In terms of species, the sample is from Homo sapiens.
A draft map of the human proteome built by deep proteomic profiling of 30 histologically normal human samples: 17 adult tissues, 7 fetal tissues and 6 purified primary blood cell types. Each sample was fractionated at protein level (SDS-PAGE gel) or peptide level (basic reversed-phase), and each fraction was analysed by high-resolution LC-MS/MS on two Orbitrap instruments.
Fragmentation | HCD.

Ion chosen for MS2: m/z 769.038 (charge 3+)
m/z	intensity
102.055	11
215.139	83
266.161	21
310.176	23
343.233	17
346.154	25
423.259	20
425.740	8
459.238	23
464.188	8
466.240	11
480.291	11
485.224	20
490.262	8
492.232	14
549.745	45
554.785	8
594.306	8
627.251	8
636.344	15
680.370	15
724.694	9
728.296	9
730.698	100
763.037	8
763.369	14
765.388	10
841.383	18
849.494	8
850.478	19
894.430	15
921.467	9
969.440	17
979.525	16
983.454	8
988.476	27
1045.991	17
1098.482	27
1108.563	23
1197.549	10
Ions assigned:
ion	m/z
y2 +PV	215.14
y3 +K	343.23
y4 +H	480.29
y6 +AQ(deam)	680.37
y8 +GL	850.48
y8++	425.74
y9 +E	979.53
y9++	490.26
y10 +E	1108.56
y10++	554.79
y16++	921.47
y20+++	730.70
b5	464.19
b6 +Y	627.25
b7 +T	728.30
b8 +L	841.38
b9 +Q	969.44
b9++	485.22
b10 +E	1098.48
b10++	549.75
b11 +V	1197.55
b19++	1045.99
parent-H2O+++	763.04
parent-NH3+++	763.37
int(HK)	266.16
int(AQ(deam)HK)	466.24
Imm-E	102.06
Likeliest peptide: DPGGHYTLQEVEEGLAQ(deam)HKPV (very strong, 99%)
Theoretical neutral mass: 2304.1022 Da
Explained intensity: 73%
Backbone bonds with an ion: 14 of 20
Protein match: Alanine--glyoxylate aminotransferase (AGXT, P21549)
Location: 129-149
Species: Homo sapiens
Residues the ladder does not order: P2-H5, G14-L15, A16-Q17, P20-V21